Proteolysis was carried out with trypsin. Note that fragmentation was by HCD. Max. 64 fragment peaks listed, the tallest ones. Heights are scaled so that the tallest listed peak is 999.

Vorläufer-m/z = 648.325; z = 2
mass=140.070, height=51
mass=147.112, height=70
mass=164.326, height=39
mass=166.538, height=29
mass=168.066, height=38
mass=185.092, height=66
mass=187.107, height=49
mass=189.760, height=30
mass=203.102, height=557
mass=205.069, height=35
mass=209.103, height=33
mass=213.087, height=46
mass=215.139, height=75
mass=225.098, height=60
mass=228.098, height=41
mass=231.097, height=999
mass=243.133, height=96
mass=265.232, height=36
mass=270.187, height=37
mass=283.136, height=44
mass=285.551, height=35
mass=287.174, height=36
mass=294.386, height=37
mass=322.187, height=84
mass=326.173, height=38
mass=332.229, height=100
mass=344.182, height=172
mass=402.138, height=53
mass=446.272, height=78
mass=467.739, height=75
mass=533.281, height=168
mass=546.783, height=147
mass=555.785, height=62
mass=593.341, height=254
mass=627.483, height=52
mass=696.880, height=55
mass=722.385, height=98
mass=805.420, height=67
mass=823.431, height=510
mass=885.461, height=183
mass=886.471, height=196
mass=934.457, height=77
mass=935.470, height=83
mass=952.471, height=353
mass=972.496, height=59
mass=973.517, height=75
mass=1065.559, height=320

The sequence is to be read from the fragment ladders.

Given a precursor m/z of 648.325 and a charge of 2+, the neutral mass equals 1294.635 Da.

Start at 19.018 (water plus a proton) and follow the y series from the C-terminus:
y1 147.112: +128.094 = K
y2 332.229: +185.117 = K(+57.02)
y3 446.272: +114.043 = N
y4 593.341: +147.069 = F
y5 722.385: +129.044 = E
y6 823.431: +101.046 = T
y7 952.471: +129.040 = E
y8 1065.559: +113.088 = L/I
Delta (MH+ - last y): 230.08 = a gap that may be E + T (this step gives no order)

Beginning at a proton (1.007), read the b ions from the N-terminus:
b2 231.097: +230.090 = a gap that may be E + T, or M + V (this step gives no order)
b3 344.182: +113.085 = L/I

That gives [gap 230.090]LETEFNK[Carbamidomethyl]K; these steps do not settle the rest. L is written for L/I.

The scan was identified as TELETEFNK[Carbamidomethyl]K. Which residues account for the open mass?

- TE: calculated 230.090, observed 230.090
The peptide's calculated mass is 1294.640 Da.

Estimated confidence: fairly confident, 85%
Fragment ions: [(147.112, "y1"), (332.229, "y2"), (446.272, "y3"), (593.341, "y4"), (722.385, "y5"), (823.431, "y6"), (952.471, "y7"), (1065.559, "y8"), (533.281, "y8 2+"), (231.097, "b2"), (344.182, "b3"), (805.420, "y6-H2O"), (934.457, "y7-H2O"), (467.739, "y7-H2O 2+"), (213.087, "b2-H2O"), (326.173, "b3-H2O"), (203.102, "a2"), (215.139, "internal-EL-CO"), (243.133, "internal-EL")]